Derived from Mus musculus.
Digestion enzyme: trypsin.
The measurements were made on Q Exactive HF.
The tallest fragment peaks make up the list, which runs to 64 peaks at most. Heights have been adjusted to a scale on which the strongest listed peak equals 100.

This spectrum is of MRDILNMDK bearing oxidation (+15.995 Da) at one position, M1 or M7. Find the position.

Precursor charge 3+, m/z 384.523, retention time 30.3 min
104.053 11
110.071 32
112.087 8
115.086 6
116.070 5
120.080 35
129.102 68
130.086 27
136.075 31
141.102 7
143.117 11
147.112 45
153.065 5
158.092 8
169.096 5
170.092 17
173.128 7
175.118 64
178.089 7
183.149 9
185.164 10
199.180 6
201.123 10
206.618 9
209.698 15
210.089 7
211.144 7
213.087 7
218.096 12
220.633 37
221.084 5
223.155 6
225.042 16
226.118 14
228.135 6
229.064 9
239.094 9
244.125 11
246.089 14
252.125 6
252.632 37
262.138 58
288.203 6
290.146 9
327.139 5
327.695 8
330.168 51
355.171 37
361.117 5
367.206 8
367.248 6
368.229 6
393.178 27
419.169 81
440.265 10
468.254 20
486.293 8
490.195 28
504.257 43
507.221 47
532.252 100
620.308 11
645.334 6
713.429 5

The site is M1: M[Oxidation]RDILNMDK. Judged by b(3) at 419.169, y(4) at 507.221 and b(4) at 532.252, the fit is to M1 and not to M7.

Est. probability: 0.99
What each peak is: 147.112 -> y(1) | 262.138 -> y(2) | 393.178 -> y(3) | 507.221 -> y(4) | 620.308 -> y(5) | 419.169 -> b(3) | 210.089 -> b(3)^2+ | 532.252 -> b(4) | 645.334 -> b(5) | 129.102 -> y(1)-H2O | 130.086 -> y(1)-NH3 | 244.125 -> y(2)-H2O | 490.195 -> y(4)-NH3 | 355.171 -> b(3)-CH4SO | 468.254 -> b(4)-CH4SO | 504.257 -> a(4) | 361.117 -> int(NMD) | 104.053 -> immonium M | 112.087 -> immonium R-NH3